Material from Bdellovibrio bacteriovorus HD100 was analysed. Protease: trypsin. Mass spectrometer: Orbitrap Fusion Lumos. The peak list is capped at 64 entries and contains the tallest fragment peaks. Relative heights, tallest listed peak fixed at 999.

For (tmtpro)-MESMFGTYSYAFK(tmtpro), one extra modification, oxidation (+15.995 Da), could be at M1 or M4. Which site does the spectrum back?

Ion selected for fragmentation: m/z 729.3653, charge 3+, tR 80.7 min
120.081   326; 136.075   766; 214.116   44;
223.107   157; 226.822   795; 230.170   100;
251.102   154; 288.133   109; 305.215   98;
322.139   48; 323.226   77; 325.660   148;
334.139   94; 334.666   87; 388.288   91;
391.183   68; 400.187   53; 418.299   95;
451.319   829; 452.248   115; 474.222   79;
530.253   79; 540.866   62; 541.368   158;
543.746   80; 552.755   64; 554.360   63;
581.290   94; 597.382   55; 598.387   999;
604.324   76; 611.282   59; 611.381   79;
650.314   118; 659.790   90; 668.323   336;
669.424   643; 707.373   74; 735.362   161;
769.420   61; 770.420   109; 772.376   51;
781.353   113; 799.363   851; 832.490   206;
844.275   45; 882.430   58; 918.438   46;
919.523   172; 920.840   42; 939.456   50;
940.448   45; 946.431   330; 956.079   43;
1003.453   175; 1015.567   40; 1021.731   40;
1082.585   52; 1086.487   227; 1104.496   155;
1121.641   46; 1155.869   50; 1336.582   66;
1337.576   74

Placement on M1 fits b1 at 452.248, b2 at 581.290 and b3 at 668.323; placement on M4 does not. With the modification at M1, the peptide reads (tmtpro)-M(ox)ESMFGTYSYAFK(tmtpro).

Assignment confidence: 99%
What each peak is:
ion	m/z
y1	451.319
y2	598.387
y3	669.424
y4	832.490
y5	919.523
y6	1082.585
b1	452.248
b2	581.290
b3	668.323
b4	799.363
b5	946.431
b6	1003.453
b7	1104.496
b3-64	604.324
b3-18	650.314
b4-64	735.362
b4-18	781.353
b5-64	882.430
b6-64	939.456
b7-18	1086.487
b9-18	1336.582
a5	918.438
int(YS-28)	223.107
int(YS)	251.102
int(GTY)	322.139
imm. F	120.081
imm. Y	136.075
cleaved tag	305.215
b9-18 isotope	1337.576